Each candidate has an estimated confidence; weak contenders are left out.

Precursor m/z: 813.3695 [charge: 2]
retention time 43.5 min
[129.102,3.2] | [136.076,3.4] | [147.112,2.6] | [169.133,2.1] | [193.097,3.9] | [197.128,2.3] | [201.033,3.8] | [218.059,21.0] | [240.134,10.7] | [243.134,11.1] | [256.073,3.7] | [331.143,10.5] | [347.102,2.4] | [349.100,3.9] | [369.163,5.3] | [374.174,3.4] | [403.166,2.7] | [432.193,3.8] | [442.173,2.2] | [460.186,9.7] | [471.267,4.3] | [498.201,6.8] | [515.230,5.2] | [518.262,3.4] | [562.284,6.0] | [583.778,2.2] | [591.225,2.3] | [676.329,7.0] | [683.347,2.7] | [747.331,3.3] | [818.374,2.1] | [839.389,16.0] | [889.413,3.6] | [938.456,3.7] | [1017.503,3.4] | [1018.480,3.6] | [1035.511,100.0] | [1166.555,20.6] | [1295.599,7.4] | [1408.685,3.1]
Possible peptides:
  GC[+57.0215]LEMPVYNGSEAAK (99%)
Modifications: carbamidomethylation on C2 | Theoretical neutral mass: 1624.7225 Da | Error: +1.2 ppm | Share of listed intensity explained: 81% | Bond coverage: 9 of 14 | Measured neutral mass: 1624.724 Da | Stretches of unproven order: G1-C2, G10-A14
Ions assigned: y10 (1035.511), b2 (218.059), y11 (1166.555), y8 (839.389), internal LE (243.134), b3 (331.143), b4 (460.186), y12 (1295.599), y7 (676.329), y6 (562.284), a4 (432.193), y9 (938.456), y10-NH3 (1018.480), internal LEM (374.174), y10-H2O (1017.503), y10 2+ (518.262), immonium Y (136.076), y1-H2O (129.102), y13 (1408.685), internal C[+57.0215]LE (403.166), y1 (147.112), internal PV (197.128), b5 (591.225), y11 2+ (583.778), b4-H2O (442.173), internal PV-CO (169.133)

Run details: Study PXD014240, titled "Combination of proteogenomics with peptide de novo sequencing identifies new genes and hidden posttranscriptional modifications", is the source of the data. The origin of the sample is Sordaria macrospora. The protein sample was treated with trypsin for digestion.